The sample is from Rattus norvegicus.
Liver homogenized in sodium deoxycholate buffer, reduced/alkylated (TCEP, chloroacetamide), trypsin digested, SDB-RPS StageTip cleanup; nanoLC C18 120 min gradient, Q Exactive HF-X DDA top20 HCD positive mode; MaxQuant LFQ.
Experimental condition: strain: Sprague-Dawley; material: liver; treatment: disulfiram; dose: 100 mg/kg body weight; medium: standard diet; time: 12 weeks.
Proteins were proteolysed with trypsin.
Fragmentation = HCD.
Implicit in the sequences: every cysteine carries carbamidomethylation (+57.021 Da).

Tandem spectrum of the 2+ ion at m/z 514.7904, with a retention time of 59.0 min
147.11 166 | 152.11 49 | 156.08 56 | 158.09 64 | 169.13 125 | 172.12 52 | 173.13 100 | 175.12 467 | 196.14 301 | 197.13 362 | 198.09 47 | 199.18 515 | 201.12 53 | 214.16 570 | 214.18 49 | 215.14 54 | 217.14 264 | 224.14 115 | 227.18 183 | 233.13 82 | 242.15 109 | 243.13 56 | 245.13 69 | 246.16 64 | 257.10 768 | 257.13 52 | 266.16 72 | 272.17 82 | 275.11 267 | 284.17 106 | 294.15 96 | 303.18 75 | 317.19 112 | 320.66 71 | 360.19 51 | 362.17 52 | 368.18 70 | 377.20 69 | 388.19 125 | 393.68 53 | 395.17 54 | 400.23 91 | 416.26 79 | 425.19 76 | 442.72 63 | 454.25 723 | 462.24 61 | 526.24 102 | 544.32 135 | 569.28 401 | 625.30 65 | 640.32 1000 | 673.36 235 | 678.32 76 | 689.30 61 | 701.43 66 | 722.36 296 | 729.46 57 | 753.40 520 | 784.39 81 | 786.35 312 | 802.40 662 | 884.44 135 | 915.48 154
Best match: LLEEQLQR
Probability: 99%
PTMs: none | Chemical formula: C44H77N13O15 | Precursor mass error: +0.0 ppm | Share of listed intensity explained: 23% | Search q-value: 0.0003 | Source protein: Kinectin 1 (Ktn1, A0A8I6A4W2) | Location: 686-693 | Protein's organism: Rattus norvegicus | Observed mass: 1027.566 Da | Residues the ladder does not order: none
Peak assignments:
  175.12 y1
  303.18 y2
  416.26 y3
  544.32 y4
  673.36 y5
  802.40 y6
  915.48 y7
  227.18 b2
  158.09 y1-NH3
  784.39 y6-H2O
  199.18 a2